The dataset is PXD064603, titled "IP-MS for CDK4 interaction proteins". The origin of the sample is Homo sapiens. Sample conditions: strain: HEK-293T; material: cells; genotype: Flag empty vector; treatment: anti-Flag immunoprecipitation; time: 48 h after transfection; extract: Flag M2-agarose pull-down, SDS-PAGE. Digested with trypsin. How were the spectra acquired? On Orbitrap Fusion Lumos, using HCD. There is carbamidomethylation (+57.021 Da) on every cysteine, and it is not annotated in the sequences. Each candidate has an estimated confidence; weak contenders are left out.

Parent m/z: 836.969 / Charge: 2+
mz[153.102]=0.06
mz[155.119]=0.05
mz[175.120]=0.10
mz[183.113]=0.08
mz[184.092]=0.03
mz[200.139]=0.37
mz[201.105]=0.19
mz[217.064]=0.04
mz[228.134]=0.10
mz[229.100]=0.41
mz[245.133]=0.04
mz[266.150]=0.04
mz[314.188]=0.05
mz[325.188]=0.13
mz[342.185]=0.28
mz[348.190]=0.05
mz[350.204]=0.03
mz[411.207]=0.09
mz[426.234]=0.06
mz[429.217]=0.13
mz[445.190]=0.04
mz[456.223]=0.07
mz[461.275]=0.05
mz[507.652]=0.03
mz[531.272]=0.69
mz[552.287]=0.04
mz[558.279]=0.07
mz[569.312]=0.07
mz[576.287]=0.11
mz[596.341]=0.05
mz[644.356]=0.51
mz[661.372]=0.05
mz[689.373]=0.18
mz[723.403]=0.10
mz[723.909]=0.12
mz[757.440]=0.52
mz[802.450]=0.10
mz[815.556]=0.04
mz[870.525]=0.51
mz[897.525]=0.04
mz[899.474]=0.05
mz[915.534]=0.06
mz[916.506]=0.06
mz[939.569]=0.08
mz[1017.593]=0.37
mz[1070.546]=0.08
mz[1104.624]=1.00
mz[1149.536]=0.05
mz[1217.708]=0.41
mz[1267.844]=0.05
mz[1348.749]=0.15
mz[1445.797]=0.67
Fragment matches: y1 175.12, y4 531.27, y5 644.36, y6 757.44, y7 870.53, y8 1017.59, y9 1104.62, y10 1217.71, y11 1348.75, y12 1445.80, y12 2+ 723.40, b2 228.13, b3 325.19, b5 569.31, b8 916.51, b5-NH3 552.29, b8-NH3 899.47, a2 200.14, PM-CO internal 201.11, PM internal 229.10, MI internal 245.13, LPM internal 342.19, ISF internal 348.19, PMIS internal 429.22, ISFL internal 461.28, PMISF internal 576.29, PMISFL internal 689.37, y12 2+ isotope 723.91
Proposed sequence: NLPMISFLILPMQR
Confidence in the match: 99%
Close rivals: none close
Modifications: none
Molecular formula: C77H129N19O18S2
Calculated monoisotopic mass: 1671.9204 Da
Share of listed intensity explained: 85%
Backbone bonds with an ion: 10 of 13
Protein match: Rho guanine nucleotide exchange factor 26 (ARHGEF26, Q96DR7)
Residues: 568-581
Protein's organism: Homo sapiens
Measured neutral mass: 1671.923 Da
Order taken from the database: N1-L2, P11-Q13